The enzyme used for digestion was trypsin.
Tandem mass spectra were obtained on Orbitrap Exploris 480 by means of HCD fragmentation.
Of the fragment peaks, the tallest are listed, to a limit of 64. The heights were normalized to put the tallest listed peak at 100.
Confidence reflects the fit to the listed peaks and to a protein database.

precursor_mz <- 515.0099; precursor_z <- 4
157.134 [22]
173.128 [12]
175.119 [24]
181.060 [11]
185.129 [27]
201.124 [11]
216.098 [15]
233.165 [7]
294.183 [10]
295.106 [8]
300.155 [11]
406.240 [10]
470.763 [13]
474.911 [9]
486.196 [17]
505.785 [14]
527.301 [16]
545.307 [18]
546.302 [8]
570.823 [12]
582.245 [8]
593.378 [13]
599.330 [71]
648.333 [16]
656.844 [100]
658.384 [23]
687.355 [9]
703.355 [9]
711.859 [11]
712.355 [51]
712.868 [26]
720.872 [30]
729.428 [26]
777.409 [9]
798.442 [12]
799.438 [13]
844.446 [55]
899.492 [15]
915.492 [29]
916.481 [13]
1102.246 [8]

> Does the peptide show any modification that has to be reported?
No reportable modification.

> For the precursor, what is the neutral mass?
Subtract 1.00728 from the m/z and multiply the result by 4: 2056.010 Da.

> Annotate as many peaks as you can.
173.128 → internal SL-CO
175.119 → y1+
201.124 → internal SL
216.098 → b2+
406.240 → y6++
470.763 → y7++
486.196 → b6-H2O+
527.301 → y8++
570.823 → y9++
599.330 → y10++
648.333 → y11-NH3++
656.844 → y11++
712.355 → y12-NH3++
720.872 → y12++
777.409 → y13++

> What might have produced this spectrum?
SQGGSSLQDGSLELMVHRR
Confidence in the match: firm, 99%
Probably mixed in: LADALQELR, 2+, precursor 514.79. Ions: b2+ 185.129, b3+ 300.155, y4+ 545.307, y6+ 729.428, y8+ 915.492